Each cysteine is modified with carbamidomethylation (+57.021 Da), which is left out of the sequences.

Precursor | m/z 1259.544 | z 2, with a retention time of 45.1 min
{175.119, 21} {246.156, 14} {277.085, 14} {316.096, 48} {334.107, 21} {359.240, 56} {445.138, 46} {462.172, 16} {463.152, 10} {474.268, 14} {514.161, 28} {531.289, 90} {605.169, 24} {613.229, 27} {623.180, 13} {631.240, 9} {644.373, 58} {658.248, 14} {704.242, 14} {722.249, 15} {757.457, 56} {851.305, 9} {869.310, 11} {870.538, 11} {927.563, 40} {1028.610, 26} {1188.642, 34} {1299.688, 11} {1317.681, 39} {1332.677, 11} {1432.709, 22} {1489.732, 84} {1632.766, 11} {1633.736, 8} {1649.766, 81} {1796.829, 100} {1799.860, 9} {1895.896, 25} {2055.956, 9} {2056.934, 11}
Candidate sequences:
1. EGM[+15.9949]ECVFCGDECTGLLLGDLAR | 0.99
Modifications: oxidation on M3
Share of listed intensity explained: 87%
Backbone bonds with an ion: 19 of 21
Stretches of unproven order: E1-M3
Fragment annotation: 175.119: y1, 246.156: y2, 359.240: y3, 474.268: y4, 531.289: y5, 644.373: y6, 757.457: y7, 870.538: y8, 927.563: y9, 1028.610: y10, 1188.642: y11, 1317.681: y12, 1432.709: y13, 1489.732: y14, 1649.766: y15, 1796.829: y16, 1895.896: y17, 334.107: b3, 463.152: b4, 623.180: b5, 722.249: b6, 869.310: b7, 316.096: b3-H2O, 445.138: b4-H2O, 605.169: b5-H2O, 658.248: b6-CH4SO, 704.242: b6-H2O, 851.305: b7-H2O, 277.085: internal M[+15.9949]E

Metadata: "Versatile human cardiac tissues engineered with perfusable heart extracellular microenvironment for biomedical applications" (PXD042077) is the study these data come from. The sample material stems from Sus scrofa domesticus. Recorded for this sample: material: decellularized heart extracellular matrix hydrogel. The peptides result from digestion with trypsin. Recorded with HCD fragmentation (instrument: Q Exactive HF).